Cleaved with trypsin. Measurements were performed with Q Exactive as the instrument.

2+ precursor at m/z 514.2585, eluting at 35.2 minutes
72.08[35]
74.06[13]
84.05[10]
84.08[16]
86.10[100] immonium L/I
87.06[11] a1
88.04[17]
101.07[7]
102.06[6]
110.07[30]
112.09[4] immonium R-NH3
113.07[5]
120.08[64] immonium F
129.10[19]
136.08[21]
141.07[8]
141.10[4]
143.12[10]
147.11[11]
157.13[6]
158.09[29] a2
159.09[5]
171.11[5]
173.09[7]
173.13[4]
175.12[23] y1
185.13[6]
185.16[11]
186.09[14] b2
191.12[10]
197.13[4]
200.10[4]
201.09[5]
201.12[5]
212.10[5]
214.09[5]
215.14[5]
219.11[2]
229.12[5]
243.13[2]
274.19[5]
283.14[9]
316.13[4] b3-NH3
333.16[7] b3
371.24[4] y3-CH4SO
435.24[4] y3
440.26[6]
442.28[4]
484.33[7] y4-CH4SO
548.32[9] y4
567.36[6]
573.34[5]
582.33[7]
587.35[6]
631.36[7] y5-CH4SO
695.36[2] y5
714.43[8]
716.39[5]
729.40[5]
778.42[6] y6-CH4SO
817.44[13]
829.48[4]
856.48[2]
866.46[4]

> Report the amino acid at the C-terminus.
The residue is arginine (R).

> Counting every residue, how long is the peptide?
Its length is 8 residues.

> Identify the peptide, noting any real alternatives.
NAFM[Oxidation]LLM[Oxidation]R (firm, 99%)